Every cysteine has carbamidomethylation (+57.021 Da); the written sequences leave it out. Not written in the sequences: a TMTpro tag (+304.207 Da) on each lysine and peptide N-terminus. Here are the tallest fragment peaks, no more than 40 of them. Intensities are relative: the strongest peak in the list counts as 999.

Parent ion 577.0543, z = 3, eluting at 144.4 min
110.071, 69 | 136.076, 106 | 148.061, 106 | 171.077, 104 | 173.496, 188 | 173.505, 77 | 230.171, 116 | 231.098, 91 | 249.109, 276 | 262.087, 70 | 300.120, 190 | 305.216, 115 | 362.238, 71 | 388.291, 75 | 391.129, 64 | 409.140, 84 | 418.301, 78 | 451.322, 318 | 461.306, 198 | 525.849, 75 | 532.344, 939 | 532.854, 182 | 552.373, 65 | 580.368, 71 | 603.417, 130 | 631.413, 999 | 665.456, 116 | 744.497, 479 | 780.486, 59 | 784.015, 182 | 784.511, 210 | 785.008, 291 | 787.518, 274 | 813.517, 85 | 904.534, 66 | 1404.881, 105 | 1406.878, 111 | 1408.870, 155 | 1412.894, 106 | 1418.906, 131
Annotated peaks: 451.32 y1 +K; 552.37 y2 +T; 665.46 y3 +L; 780.49 y4 +D; 418.30 b1 +L; 532.85 b4^2+ +KVD; 631.41 b6-17^2+; 305.22 whole tag
Call: LKVDLTK
ID confidence: 0.99
Modified residues: only the fixed ones
Elemental formula: C61[13C]21H144N12[15N]6O20
Error: +4.6 ppm
Cleavages seen: 5 of 6
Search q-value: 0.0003
Source protein: Kinesin-like protein KIF2C (Kif2c, Q922S8)
Residues: 292-298
Taxon: Mus musculus
Order taken from the database: K2-V3

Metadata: The biological source of the sample is Mus musculus. The peptides result from digestion with trypsin. Which instrument and fragmentation? Orbitrap Fusion and HCD.